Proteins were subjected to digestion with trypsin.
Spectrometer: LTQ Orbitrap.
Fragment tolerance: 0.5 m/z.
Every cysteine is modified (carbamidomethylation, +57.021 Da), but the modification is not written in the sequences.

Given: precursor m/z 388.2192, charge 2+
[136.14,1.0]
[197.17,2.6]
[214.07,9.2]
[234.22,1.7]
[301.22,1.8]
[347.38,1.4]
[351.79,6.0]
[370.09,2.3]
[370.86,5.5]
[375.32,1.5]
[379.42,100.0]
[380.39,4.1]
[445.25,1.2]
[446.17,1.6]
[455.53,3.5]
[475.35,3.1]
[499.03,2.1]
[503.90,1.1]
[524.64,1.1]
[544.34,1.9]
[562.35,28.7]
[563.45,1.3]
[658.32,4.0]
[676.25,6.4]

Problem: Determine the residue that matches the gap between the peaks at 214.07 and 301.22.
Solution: The interval measures 87.15 and matches serine (S), residue mass 87.03.

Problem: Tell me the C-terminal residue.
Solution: The residue is lysine (K).

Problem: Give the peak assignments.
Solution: 234.22 -> y2 +SK | 475.35 -> y5 +GAL | 562.35 -> y6 +S | 214.07 -> b2 +VN | 301.22 -> b3 +S | 658.32 -> y7-H2O | 197.17 -> b2-NH3 | 379.42 -> precursor-H2O++ | 563.45 -> y6 M+1

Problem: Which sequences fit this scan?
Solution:
- VNSGALSK [99%]

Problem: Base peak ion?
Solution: The identity of the m/z 379.42 peak is precursor-H2O++: the whole peptide after loss of water.

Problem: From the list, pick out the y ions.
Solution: y2, y5 and y6.

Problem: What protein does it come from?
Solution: Aciniform spidroin 1A variant 1 (AcSp1A1, A0A8X6QUC5), residues 498 to 505.

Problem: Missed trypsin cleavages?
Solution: Missed cleavages: none.